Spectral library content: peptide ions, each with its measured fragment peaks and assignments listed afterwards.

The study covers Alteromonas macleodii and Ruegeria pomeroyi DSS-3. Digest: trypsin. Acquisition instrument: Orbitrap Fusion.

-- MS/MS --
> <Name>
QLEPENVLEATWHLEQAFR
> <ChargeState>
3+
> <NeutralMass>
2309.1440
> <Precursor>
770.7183
m/z  Abundance  annotation
157.133  41
159.092  39  Imm-W
175.119  52  y1
183.149  34
185.128  39
196.144  32
197.128  78
201.123  31
207.112  48
214.119  28
214.155  59  a2
227.102  38
229.118  29
235.108  37
242.149  45  b2
244.093  32
256.165  39
310.176  53
341.145  66  int(PEN)
353.181  37  b3-H2O
371.192  42  b3
411.224  62
424.064  32
450.737  37  y7(2+)
542.265  44
650.326  48  y5
655.346  44
726.389  69
763.407  44  y6
797.426  100
857.441  33  y14(2+)
900.474  59  y7
970.480  32  y16(2+)
970.982  55  y16(2+) iso1
971.292  30
1058.582  94
1086.558  37  y8
1187.602  31  y9
1258.636  60  y10
1500.769  43  y12
ID confidence: near certain, 99%

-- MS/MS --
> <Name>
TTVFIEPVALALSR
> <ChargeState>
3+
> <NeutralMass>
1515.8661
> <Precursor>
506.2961
m/z  Abundance  annotation
157.097  5
157.133  20  int(AL-CO)
158.092  5  y1-NH3
169.134  28  int(PV-CO)
175.107  5  a2
175.120  30  y1
185.092  18  b2-H2O
185.128  18  int(AL)
197.129  14  int(PV)
201.124  5  int(TV)
203.103  20  b2
219.150  5  int(VF-CO)
233.164  25  int(FI-CO)
243.134  4  int(IE)
245.124  17  y2-NH3
246.156  4
247.144  17  int(VF)
256.166  12  int(ALA)
261.161  10  int(FI)
262.151  17  y2
268.165  12  int(PVA)
284.161  27  b3-H2O
302.172  14  b3
348.191  5  int(TVF)
375.234  44  y3
413.764  5  y8(2+)
421.244  4  a4
446.273  78  y4
449.239  17  b4
495.834  14
544.315  5  b5-H2O
559.355  58  y5
562.325  11  b5
630.393  100  y6
655.346  11
673.356  11  b6-H2O
691.368  5  b6
729.456  10  y7
826.512  31  y8
955.559  5  y9
ID confidence: near certain, 99%

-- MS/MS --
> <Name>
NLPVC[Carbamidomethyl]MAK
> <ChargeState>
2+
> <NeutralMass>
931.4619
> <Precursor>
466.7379
m/z  Abundance  annotation
155.082  3
155.118  19
169.133  13  int(PV-CO)
175.119  5
183.113  25
197.128  9  int(PV)
200.139  100  a2
216.080  4
218.149  7  y2
228.134  9  b2
235.144  5
244.165  5
247.107  4
254.149  3
255.004  4
260.106  3  int(VC[Carbamidomethyl])
264.083  4  int(C[Carbamidomethyl]M-CO)
265.118  7
266.149  4
292.078  7  int(C[Carbamidomethyl]M)
329.162  3
349.190  8  y3
353.174  21  y6(2+)
357.158  32  int(PVC[Carbamidomethyl])
363.114  10  int(C[Carbamidomethyl]MA)
383.192  4
397.190  3
432.245  3
455.249  3
460.206  3
488.199  10  int(PVC[Carbamidomethyl]M)
509.220  30  y4
529.298  17
531.241  4
559.235  8  int(PVC[Carbamidomethyl]MA)
608.288  14  y5
658.388  4
705.340  61  y6
772.430  6
828.409  4
ID confidence: near certain, 99%

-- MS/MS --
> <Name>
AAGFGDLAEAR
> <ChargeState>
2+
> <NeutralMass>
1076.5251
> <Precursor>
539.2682
m/z  Abundance  annotation
155.081  29
158.092  14  y1-NH3
167.081  22
169.133  44
175.119  55  y1
177.102  37
183.149  34
185.092  30
185.128  20
200.103  21  b3
201.123  20
205.098  22
207.113  43
233.095  35
235.106  18
246.156  23  y2
249.097  24
267.108  26
288.202  100
446.236  20  y4
460.252  21
466.228  17
559.320  30  y5
566.259  15
570.299  16
589.293  55
609.286  15
666.303  15
674.345  17  y6
680.295  28
688.358  25
689.378  21
731.366  73  y7
775.394  18
793.383  16
841.369  15
878.431  14  y8
882.455  25
935.457  30  y9
941.478  28
ID confidence: near certain, 99%

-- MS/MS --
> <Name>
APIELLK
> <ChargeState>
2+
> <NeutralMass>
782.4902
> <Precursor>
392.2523
m/z  Abundance  annotation
155.081  9
158.092  14
169.097  17  b2
171.112  11
175.119  83
183.149  42
185.164  10
193.097  8
199.180  6
201.123  8
203.084  6
211.143  17
215.139  12
242.185  6  y2-H2O
243.133  36
255.144  8
260.196  22  y2
272.171  50
288.202  15
311.028  6
338.181  10
340.184  30  int(PIE)
356.217  21  int(IEL)
356.733  100  y6(2+)
359.239  7
373.280  15  y3
385.254  10
403.230  21
453.270  28  int(PIEL)
484.313  13  y4-H2O
502.323  39  y4
516.312  34
522.304  7
557.376  8
563.327  7
612.345  21
615.402  68  y5
711.412  6
712.460  16  y6
728.442  13
ID confidence: near certain, 99%